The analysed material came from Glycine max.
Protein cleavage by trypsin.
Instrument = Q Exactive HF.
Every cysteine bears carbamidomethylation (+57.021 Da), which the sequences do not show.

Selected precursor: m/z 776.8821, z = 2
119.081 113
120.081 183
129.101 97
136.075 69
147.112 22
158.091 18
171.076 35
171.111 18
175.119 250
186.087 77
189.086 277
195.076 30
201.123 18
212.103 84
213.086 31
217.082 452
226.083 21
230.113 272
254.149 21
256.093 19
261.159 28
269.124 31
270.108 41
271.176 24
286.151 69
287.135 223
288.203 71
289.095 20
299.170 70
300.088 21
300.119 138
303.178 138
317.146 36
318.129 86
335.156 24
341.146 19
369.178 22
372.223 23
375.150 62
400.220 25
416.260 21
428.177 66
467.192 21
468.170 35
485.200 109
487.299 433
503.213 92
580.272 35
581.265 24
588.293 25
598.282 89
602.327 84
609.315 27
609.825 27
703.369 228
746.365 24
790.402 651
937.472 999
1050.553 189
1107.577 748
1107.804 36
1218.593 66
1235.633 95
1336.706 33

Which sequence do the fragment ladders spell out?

Precursor m/z 776.8821, charge 2+, neutral mass 1551.750 Da.

y series, C-terminal end first, starting from the mass of water plus a proton (19.018):
y1 175.119: +156.101 = R
y2 303.178: +128.059 = Q
y3 416.260: +113.082 = L/I
y4 487.299: +71.039 = A
y5 602.327: +115.028 = D
y6 703.369: +101.042 = T
y7 790.402: +87.033 = S
y8 937.472: +147.070 = F
y9 1050.553: +113.081 = L/I
y10 1107.577: +57.024 = G
y11 1235.633: +128.056 = Q
MH+ exceeds the last y ion by 317.12, corresponding to a gap, perhaps M + W

In the b series, reading runs from the N-terminus and begins at a proton (1.007):
b2 217.082: +216.075 = a gap, perhaps D + T, or E + S
b3 318.129: +101.047 = T
b5 503.213: +185.084 = a gap, perhaps A + N, or G + Q

Reading, N- to C-terminus: [gap 216.075]TQGLFSTDALQR (unresolved stretches are given as masses). L is written for L/I.

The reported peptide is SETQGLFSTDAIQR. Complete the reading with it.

Gap 216.075 -> SE (216.075)
Total: 1551.753 Da calculated, 1551.750 Da from the precursor.

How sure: high, 99%
Peak identities:
* 120.08 = immonium F
* 158.09 = y1-NH3
* 171.11 = GL internal
* 175.12 = y1
* 186.09 = QG internal
* 189.09 = a2
* 212.10 = TQ-H2O internal
* 217.08 = b2
* 230.11 = TQ internal
* 261.16 = LF internal
* 269.12 = TQG-H2O internal
* 286.15 = y2-NH3
* 287.14 = TQG internal
* 299.17 = QGL internal
* 300.12 = b3-H2O
* 303.18 = y2
* 318.13 = b3
* 375.15 = STDA internal
* 400.22 = TQGL internal
* 416.26 = y3
* 428.18 = b4-H2O
* 485.20 = b5-H2O
* 487.30 = y4
* 503.21 = b5
* 598.28 = b6-H2O
* 602.33 = y5
* 609.32 = y11-H2O²⁺
* 703.37 = y6
* 790.40 = y7
* 937.47 = y8
* 1050.55 = y9
* 1107.58 = y10
* 1218.59 = y11-NH3
* 1235.63 = y11